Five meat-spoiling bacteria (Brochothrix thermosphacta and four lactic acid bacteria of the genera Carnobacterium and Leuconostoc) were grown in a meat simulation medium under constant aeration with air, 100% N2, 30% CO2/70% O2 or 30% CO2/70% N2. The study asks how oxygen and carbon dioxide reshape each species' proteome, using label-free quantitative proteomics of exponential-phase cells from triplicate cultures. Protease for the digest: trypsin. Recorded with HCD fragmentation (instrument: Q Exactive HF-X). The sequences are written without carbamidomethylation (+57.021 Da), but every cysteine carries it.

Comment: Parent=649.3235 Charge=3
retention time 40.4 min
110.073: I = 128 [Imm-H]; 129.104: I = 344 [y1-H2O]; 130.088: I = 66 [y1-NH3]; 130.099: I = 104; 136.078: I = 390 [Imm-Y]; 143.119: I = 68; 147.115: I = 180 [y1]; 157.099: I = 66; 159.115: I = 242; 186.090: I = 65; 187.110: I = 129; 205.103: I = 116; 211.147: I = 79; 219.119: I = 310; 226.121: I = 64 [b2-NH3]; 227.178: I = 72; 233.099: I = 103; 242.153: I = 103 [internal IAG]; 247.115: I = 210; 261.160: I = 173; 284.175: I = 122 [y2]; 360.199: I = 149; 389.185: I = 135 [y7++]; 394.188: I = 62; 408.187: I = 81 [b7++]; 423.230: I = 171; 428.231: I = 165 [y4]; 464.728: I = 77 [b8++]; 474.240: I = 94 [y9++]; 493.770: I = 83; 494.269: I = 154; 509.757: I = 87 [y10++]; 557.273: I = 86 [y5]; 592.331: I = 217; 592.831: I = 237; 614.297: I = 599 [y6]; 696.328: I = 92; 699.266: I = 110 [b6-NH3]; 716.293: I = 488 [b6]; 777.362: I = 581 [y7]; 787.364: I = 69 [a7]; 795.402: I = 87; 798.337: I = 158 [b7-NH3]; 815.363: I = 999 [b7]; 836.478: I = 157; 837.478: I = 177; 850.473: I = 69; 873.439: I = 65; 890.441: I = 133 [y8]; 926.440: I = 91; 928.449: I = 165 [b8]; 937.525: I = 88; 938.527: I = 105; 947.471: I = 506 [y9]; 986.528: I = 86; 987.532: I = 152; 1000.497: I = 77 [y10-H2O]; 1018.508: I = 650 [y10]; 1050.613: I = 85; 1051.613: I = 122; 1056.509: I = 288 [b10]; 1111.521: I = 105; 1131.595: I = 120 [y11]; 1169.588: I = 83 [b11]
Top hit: KNEDDNVIAGLYGEGSHK
Chance of being right: 99%
Alternatives: n/a
Calculated mass: 1944.9177 Da
Precursor mass error: +15.9 ppm
Matched intensity: 62%
Protein match: 23S rRNA (Uracil(1939)-C(5))-methyltransferase RlmD (CKN69_01990, A0A7Z8D0I2)
Location: 143-160
Probable second peptide in the scan: SVGQMVYDEAAK, charge 2, m/z 649.32; its peaks: 187.110 = b2 | 696.328 = y6 | 795.402 = y7 | 926.440 = y8 | 1111.521 = y10